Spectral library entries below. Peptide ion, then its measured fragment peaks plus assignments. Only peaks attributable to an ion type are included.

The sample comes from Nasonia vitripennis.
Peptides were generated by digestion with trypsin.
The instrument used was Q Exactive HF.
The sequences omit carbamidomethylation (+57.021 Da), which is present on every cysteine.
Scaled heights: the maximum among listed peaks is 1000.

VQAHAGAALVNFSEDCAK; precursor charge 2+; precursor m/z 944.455
147.112 (73) [y(1)] 181.108 (181) [internal AH-CO] 209.103 (308) [internal AH] 211.107 (47) [b(2)-NH3] 218.148 (78) [y(2)]
228.133 (277) [b(2)] 245.074 (41) [internal ED] 280.140 (80) [internal AHA] 299.169 (178) [b(3)] 337.161 (122) [internal QAH]
378.179 (394) [y(3)] 436.234 (546) [b(4)] 479.273 (268) [a(5)] 493.207 (248) [y(4)] 507.268 (684) [b(5)]
564.286 (208) [b(6)] 607.329 (41) [a(7)] 622.248 (138) [y(5)] 635.323 (406) [b(7)] 706.363 (333) [b(8)]
709.278 (393) [y(6)] 786.366 (58) [y(15)-H2O 2+] 795.371 (476) [y(15) 2+] 819.451 (315) [b(9)] 830.890 (253) [y(16) 2+]
856.349 (209) [y(7)] 901.490 (64) [b(10)-NH3] 918.515 (306) [b(10)] 935.460 (66) [precursor-H2O 2+] 970.393 (573) [y(8)]
1032.555 (204) [b(11)] 1069.457 (433) [y(9)] 1179.620 (80) [b(12)] 1182.543 (369) [y(10)] 1253.585 (393) [y(11)]
1324.610 (180) [y(12)] 1381.640 (1000) [y(13)] 1452.675 (842) [y(14)] 1510.706 (146) [b(15)] 1589.741 (136) [y(15)]
1660.763 (58) [y(16)]
Est. probability: 99%

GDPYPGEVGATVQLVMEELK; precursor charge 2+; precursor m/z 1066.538
147.112 (133) [y(1)] 155.082 (93) [internal PG] 200.139 (102) [internal VQ-CO] 201.122 (137) [internal TV] 228.134 (181) [internal VQ]
233.128 (452) [internal PY-CO] 261.122 (172) [internal PY] 270.107 (565) [b(3)] 284.123 (443) [internal PGE] 383.191 (165) [internal PGEV]
649.322 (298) [y(5)] 748.378 (109) [y(6)] 815.350 (104) [b(8)] 850.447 (874) [y(16) 2+] 861.469 (120) [y(7)]
989.517 (143) [y(8)] 1189.652 (158) [y(10)] 1260.683 (292) [y(11)] 1317.708 (697) [y(12)] 1416.766 (165) [y(13)]
1602.821 (152) [y(15)] 1699.889 (1000) [y(16)]
Est. probability: 99%

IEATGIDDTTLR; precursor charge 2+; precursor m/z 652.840
102.055 (62) [imm. E] 143.118 (106) [internal GI-CO] 145.097 (37) [internal AT-CO] 171.112 (141) [internal GI] 173.092 (106) [internal AT]
175.119 (237) [y(1)] 201.087 (32) [internal EA] 201.124 (107) [internal ID-CO] 212.103 (32) [internal ATG-H2O] 215.139 (763) [a(2)]
229.118 (33) [internal ID] 230.114 (29) [internal ATG] 243.134 (1000) [b(2)] 288.203 (25) [y(2)] 314.170 (230) [b(3)]
490.299 (185) [y(4)] 496.256 (35) [y(9) 2+] 522.770 (60) [y(10)-H2O 2+] 523.269 (74) [y(10)-H2O 2+ M+1] 605.326 (196) [y(5)]
720.351 (491) [y(6)] 833.436 (164) [y(7)] 890.457 (616) [y(8)] 991.504 (524) [y(9)] 1044.541 (105) [y(10)-H2O]
1062.542 (875) [y(10)] 1173.577 (24) [y(11)-H2O] 1191.588 (173) [y(11)]
Est. probability: 99%